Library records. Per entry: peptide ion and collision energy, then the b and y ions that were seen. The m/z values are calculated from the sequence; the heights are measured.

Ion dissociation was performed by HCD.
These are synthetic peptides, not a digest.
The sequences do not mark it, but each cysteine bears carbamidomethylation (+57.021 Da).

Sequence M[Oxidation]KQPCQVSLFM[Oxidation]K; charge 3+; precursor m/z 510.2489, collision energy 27
```
[147.113, 56] y(1)
[276.138, 68] b(2)
[277.654, 13] y(4)^2
[294.148, 126] y(2)
[321.170, 31] y(5)^2
[331.143, 80] b(5)^2
[370.704, 38] y(6)^2
[395.173, 227] b(6)^2
[404.196, 145] b(3)
[441.217, 222] y(3)
[444.707, 132] b(7)^2
[488.223, 17] b(8)^2
[501.249, 36] b(4)
[554.301, 130] y(4)
[563.275, 121] y(9)^2
[618.299, 28] b(10)^2
[641.333, 999] y(5)
[661.280, 113] b(5)
[691.352, 54] y(11)^2
[740.401, 362] y(6)
[789.338, 140] b(6)
[868.460, 96] y(7)
[888.407, 25] b(7)
```

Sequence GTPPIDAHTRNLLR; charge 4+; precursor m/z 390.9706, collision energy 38
```
[159.076, 250] b(2)
[175.119, 660] y(1)
[201.147, 6] y(3)^2
[288.203, 72] y(2)
[303.851, 61] y(7)^3
[327.530, 19] y(8)^3
[336.219, 27] y(5)^2
[365.872, 8] y(9)^3
[386.743, 192] y(6)^2
[401.287, 47] y(3)
[435.918, 45] y(11)^3
[455.272, 129] y(7)^2
[466.266, 26] b(5)
[468.269, 20] y(12)^3
[490.791, 999] y(8)^2
[515.330, 101] y(4)
[548.305, 727] y(9)^2
[604.847, 528] y(10)^2
[652.330, 7] b(7)
[653.373, 376] y(11)^2
[772.479, 15] y(6)
```

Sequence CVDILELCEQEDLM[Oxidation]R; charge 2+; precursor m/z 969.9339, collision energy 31
```
[175.119, 79] y(1)
[260.106, 245] b(2)
[322.154, 39] y(2)
[375.133, 999] b(3)
[435.238, 77] y(3)
[488.217, 277] b(4)
[550.265, 88] y(4)
[601.301, 56] b(5)
[679.308, 48] y(5)
[726.329, 14] y(11)^2
[730.344, 94] b(6)
[807.367, 88] y(6)
[936.409, 104] y(7)
[1096.440, 268] y(8)
[1209.524, 246] y(9)
[1338.566, 244] y(10)
[1451.651, 195] y(11)
[1679.761, 51] y(13)
```

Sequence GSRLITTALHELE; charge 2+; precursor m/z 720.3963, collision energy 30
```
[148.060, 57] y(1)
[261.145, 16] y(2)
[301.162, 17] b(3)
[390.187, 16] y(3)
[400.735, 22] b(8)^2
[414.246, 7] b(4)
[457.277, 13] b(9)^2
[525.806, 399] b(10)^2
[527.246, 110] y(4)
[527.330, 23] b(5)
[590.328, 999] b(11)^2
[628.378, 13] b(6)
[640.330, 18] y(5)
[646.870, 276] b(12)^2
[729.425, 12] b(7)
[800.462, 88] b(8)
[812.415, 7] y(7)
[913.547, 361] b(9)
[1050.605, 64] b(10)
[1179.648, 9] b(11)
```